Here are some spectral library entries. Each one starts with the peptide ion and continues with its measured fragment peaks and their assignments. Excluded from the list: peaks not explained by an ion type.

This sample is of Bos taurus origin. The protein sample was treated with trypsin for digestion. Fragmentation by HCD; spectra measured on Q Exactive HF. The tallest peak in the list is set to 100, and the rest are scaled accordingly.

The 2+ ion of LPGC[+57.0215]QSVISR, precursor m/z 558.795
1. "155.082","10" PG internal
2. "175.119","17" y1
3. "183.149","16" a2
4. "211.144","8" b2
5. "262.152","9" y2
6. "315.112","11" PGC[+57.0215] internal
7. "375.235","10" y3
8. "425.219","5" y7 2+
9. "443.168","5" PGC[+57.0215]Q internal
10. "474.306","6" y4
11. "493.742","6" y9-NH3 2+
12. "502.252","100" y9 2+
13. "561.334","23" y5
14. "672.371","4" y6-NH3
15. "689.392","23" y6
16. "849.422","20" y7
17. "906.445","78" y8
18. "1003.496","20" y9
Chance of being right: 0.99